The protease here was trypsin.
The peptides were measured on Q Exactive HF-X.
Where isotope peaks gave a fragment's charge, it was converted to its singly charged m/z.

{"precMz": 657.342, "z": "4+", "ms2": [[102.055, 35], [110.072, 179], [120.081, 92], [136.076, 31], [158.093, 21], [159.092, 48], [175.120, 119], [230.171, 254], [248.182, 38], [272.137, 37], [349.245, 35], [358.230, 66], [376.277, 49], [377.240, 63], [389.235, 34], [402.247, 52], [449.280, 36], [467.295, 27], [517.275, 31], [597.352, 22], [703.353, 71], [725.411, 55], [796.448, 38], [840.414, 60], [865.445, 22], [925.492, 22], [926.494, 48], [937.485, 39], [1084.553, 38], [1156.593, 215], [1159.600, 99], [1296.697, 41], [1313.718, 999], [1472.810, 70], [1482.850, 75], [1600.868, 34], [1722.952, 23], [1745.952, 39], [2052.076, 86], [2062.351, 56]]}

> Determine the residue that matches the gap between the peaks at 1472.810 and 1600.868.
Gap of 128.058 observed, consistent with residue mass 128.059 for glutamine (Q).

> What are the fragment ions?
mz,ion
175.120,y1
402.247,y3
517.275,y4
703.353,y5
840.414,y6
358.230,b1
1472.810,b8
1600.868,b9
158.093,y1-NH3
467.295,a2
110.072,imm H
120.081,imm F
159.092,imm W
230.171,tag ion

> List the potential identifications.
[+229.1629]-QHPFFK[+229.1629]NDQWHWDNIR (99%)

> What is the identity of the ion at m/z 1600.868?
At m/z 1600.868: b9, corresponding to the first 9 residues (QHPFFKNDQ), charge 1+.

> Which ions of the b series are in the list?
b1, b8 and b9.

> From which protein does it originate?
Rho-associated protein kinase 2 (ROCK2, O75116), residues 350 to 365.